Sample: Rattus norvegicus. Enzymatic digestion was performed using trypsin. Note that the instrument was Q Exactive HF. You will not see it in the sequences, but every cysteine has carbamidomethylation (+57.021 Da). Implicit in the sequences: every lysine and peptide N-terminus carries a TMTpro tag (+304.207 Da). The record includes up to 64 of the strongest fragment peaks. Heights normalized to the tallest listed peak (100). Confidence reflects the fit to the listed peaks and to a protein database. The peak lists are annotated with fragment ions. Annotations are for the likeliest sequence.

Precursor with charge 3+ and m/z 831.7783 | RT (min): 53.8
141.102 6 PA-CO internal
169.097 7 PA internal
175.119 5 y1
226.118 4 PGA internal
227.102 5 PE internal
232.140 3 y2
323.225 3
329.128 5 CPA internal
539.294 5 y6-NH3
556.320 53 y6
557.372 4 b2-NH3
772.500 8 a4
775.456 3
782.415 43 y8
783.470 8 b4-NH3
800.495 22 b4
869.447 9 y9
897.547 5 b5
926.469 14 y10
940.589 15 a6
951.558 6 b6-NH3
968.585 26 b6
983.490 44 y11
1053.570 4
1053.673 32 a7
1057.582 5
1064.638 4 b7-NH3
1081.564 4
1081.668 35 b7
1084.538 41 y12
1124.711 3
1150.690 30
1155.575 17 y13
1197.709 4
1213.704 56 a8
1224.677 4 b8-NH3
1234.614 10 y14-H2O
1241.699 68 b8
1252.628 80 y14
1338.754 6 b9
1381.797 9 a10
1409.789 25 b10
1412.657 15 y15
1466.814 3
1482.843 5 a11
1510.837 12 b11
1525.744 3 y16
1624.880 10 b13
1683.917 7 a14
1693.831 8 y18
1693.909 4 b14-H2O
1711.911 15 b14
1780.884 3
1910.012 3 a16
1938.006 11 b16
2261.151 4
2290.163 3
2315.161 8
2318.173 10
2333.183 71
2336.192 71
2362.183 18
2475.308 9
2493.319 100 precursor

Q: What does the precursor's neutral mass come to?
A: (m/z − 1.00728) × 3 = 2492.313 Da.

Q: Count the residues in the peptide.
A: Its length is 22 residues.

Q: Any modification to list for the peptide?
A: No reportable modification.

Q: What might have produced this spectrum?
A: RLPEPALCPATGGSPEPGAVGR
Certainty: firm, 99%